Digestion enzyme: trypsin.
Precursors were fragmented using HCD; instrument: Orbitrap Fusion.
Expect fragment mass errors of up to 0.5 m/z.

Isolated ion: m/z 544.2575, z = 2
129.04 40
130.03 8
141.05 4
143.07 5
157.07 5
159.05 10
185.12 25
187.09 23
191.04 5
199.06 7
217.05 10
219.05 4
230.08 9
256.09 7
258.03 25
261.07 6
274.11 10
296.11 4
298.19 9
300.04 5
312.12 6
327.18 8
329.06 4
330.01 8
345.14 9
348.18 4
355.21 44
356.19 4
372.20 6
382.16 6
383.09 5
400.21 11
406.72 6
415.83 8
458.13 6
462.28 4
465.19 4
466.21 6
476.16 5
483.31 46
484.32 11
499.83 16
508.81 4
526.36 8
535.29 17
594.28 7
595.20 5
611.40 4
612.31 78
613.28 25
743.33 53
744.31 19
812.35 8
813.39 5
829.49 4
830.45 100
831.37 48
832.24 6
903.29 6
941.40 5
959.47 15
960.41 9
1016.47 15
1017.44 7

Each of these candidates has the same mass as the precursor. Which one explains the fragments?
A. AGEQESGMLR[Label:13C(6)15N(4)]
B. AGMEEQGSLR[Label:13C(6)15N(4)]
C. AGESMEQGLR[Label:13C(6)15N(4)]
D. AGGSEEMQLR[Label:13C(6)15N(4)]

Chosen: C (AGESMEQGLR[Label:13C(6)15N(4)]). b and y ions matched: 10 for A, 7 for B, 17 for C and 7 for D.

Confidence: very strong
Peak annotations: b2 (129.04), y1 (185.12), a3 (230.08), b3 (258.03), y2 (298.19), b4-18 (327.18), b4 (345.14), y3 (355.21), y3 isotope (356.19), y6^2 (372.20), y7^2 (415.83), b5-18 (458.13), y4-18 (465.19), y4-17 (466.21), b5 (476.16), y4 (483.31), y4 isotope (484.32), y9-18^2 (499.83), y9^2 (508.81), precursor-18^2 (535.29), y5-18 (594.28), y5 (612.31), y5 isotope (613.28), y6 (743.33), y6 isotope (744.31), y7-18 (812.35), y7 (830.45), y7 isotope (831.37), b9 (903.29), y8-18 (941.40), y8 (959.47), y8 isotope (960.41), y9 (1016.47), y9 isotope (1017.44)